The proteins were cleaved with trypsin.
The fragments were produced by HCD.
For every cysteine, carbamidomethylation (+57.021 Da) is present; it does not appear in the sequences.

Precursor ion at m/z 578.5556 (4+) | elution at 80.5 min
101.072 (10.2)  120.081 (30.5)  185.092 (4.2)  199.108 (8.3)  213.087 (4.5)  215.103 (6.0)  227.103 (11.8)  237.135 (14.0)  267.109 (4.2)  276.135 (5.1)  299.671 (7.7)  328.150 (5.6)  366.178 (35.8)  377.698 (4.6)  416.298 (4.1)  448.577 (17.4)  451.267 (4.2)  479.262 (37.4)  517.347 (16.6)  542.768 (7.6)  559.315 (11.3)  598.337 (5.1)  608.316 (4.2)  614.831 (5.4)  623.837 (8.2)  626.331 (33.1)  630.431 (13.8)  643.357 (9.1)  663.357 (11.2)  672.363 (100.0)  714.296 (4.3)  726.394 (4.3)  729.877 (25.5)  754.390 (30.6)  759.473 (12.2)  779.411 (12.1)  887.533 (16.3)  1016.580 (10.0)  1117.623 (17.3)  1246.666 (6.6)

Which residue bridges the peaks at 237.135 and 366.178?
The distance between the peaks is 129.043, which fits the residue mass of glutamate (E), 129.043.

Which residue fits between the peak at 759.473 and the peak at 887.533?
The residue matching the gap of 128.060 is glutamine (Q), residue mass 128.059.

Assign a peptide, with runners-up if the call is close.
VHEIFQVDPETEQEITRLK - firm, 99%

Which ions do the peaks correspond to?
101.072 [imm. Q], 120.081 [imm. F], 185.092 [int(DP-CO)], 199.108 [int(PE-CO)], 213.087 [int(DP)], 215.103 [int(VD)], 227.103 [int(PE)], 237.135 [b2], 267.109 [int(HE)], 276.135 [int(FQ)], 328.150 [int(PET)], 366.178 [b3], 377.698 [b6++], 416.298 [y3], 448.577 [y11+++], 451.267 [a4], 479.262 [b4], 517.347 [y4], 559.315 [y9++], 598.337 [a5], 608.316 [b5-H2O], 614.831 [y10-H2O++], 623.837 [y10++], 626.331 [b5], 630.431 [y5], 663.357 [y11-H2O++], 672.363 [y11++], 714.296 [int(PETEQE)], 726.394 [a6], 729.877 [y12++], 754.390 [b6], 759.473 [y6], 779.411 [y13++], 887.533 [y7], 1016.580 [y8], 1117.623 [y9], 1246.666 [y10]

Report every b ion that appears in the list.
b2, b3, b4, b5 and b6.

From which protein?
Envoplakin (EVPL, Q92817), residues 1196 to 1214.

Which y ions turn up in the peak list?
y3, y4, y5, y6, y7, y8, y9, y10, y11, y12 and y13.

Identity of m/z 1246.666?
The ion at m/z 1246.666 is y10, corresponding to the last 10 residues (ETEQEITRLK), charge 1+.